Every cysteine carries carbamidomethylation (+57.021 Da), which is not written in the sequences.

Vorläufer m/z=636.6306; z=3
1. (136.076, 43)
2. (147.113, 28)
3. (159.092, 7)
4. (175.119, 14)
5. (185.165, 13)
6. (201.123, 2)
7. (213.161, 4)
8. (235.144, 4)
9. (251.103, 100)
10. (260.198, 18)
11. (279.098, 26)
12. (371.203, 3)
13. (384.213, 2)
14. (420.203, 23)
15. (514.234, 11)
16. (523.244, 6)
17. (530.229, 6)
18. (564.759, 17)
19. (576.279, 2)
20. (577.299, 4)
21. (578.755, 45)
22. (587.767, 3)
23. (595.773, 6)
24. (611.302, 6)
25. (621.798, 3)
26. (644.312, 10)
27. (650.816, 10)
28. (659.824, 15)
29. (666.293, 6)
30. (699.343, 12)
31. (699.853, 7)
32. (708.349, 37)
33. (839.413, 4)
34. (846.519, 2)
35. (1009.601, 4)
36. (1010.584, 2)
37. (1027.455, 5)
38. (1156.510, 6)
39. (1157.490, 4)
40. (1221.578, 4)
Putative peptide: DYVDPPPAPLLDMGELK + a calcium ion in place of two protons (+37.947 Da) (site open)
Confidence in the match: about even
Alternatives: none close
Observed mass: 1906.870 Da
Interpreted peaks: 136.076 immonium Y | 147.113 y1 | 251.103 a2 | 260.198 y2 | 279.098 b2 | 577.299 y5 | 611.302 y11^2 | 650.816 y12-18^2 | 659.824 y12^2 | 699.343 y13-18^2 | 708.349 y13^2 | 1221.578 y11

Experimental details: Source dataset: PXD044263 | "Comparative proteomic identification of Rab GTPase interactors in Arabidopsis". Taxon: Arabidopsis thaliana. Sample details: strain: Col-0; material: roots; treatment: naphthyl acetic acid; dose: 5 µM; time: 3 days after treatment (17 days growth); medium: 0.3x Murashige and Skoog, 1% sucrose, liquid; extract: anti-GFP co-immunoprecipitation of crosslinked microsomes. Proteins were subjected to digestion with trypsin. Analysis was carried out on Q Exactive.